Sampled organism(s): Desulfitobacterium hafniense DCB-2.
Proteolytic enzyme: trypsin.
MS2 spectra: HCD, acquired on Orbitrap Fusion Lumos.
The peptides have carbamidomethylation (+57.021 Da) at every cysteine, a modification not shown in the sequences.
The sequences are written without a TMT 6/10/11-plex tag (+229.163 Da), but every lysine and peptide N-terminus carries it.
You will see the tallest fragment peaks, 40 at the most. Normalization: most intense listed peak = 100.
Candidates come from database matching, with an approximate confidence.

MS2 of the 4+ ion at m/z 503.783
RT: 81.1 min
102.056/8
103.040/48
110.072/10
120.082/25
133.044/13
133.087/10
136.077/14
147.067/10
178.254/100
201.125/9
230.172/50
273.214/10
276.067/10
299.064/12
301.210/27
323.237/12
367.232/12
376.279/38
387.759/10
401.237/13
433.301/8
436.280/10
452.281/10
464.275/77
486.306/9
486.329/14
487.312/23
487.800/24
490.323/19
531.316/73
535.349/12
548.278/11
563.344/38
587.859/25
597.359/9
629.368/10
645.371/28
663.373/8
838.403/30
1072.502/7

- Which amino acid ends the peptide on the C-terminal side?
  K, that is, lysine.

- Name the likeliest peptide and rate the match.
  AYVCDLSAEEIRK
Confidence: confident

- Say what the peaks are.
  464.275 is b2; 531.316 is y7++; 230.172 is intact tag; 376.279 is y1; 563.344 is b3; 838.403 is b5; 645.371 is y9++; 301.210 is b1; 587.859 is y8++; 487.800 is y6++; 136.077 is imm Y; 133.044 is imm C(cam); 535.349 is a3; 323.237 is y3++; 276.067 is int CD; 273.214 is a1; 387.759 is y4++; 452.281 is y5++; 436.280 is a2; 201.125 is int LS; 102.056 is imm E

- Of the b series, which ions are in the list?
  b1, b2, b3 and b5.

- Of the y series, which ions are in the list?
  y1, y3, y4, y5, y6, y7, y8 and y9.

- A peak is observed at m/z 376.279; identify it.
  That peak, m/z 376.279, is y1: the last residue (K), charge 1+.

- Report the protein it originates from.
  Glutamine--tRNA ligase (glnS, B8G0E0), residues 118 to 130.